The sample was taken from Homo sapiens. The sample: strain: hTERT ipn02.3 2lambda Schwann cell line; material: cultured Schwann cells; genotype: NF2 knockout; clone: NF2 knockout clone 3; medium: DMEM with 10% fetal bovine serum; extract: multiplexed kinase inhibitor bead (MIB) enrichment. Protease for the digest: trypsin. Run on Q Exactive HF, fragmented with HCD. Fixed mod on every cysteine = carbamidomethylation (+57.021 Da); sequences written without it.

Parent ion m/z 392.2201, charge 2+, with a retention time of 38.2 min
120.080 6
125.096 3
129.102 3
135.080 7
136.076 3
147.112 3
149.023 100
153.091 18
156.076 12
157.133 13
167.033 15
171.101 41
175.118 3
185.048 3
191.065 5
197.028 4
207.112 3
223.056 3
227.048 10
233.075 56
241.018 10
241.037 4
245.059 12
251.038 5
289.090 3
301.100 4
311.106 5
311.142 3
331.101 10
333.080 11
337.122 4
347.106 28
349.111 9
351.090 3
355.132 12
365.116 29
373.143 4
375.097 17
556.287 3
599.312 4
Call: ALSSVGLH (30%); or something else (70%)
Fragment assignments: {"156.076": "y(1)", "157.133": "a(2)", "599.312": "y(6)"}